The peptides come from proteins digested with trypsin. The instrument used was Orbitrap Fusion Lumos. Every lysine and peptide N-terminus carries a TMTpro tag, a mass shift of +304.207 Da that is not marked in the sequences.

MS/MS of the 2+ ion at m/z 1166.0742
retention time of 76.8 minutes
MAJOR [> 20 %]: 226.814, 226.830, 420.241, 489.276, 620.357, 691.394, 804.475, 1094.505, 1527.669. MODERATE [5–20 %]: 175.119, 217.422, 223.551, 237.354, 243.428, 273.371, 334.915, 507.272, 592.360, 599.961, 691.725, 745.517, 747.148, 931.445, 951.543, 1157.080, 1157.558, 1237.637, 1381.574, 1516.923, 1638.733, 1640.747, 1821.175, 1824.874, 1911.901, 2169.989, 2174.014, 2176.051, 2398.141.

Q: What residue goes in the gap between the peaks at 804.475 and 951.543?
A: The distance between the peaks is 147.068, which fits the residue mass of phenylalanine (F), 147.068.

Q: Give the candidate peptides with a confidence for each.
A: {"DSLAIFGNDYPTEDGTGVR": "99%"}

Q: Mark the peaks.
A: 175.119 y1, 489.276 y5, 931.445 y9, 1094.505 y10, 1527.669 y14, 1640.747 y15, 1824.874 y17, 1911.901 y18, 420.241 b1, 507.272 b2, 620.357 b3, 691.394 b4, 804.475 b5, 951.543 b6, 1237.637 b9, 592.360 a3, 1157.558 prec-NH3^2+

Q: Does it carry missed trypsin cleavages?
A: No site was missed.

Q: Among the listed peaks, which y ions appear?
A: y1, y5, y9, y10, y14, y15, y17 and y18.

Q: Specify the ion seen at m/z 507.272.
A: The signal at m/z 507.272 corresponds to b2, namely the first 2 residues (DS), charge 1+.

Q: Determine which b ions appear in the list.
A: b1, b2, b3, b4, b5, b6 and b9.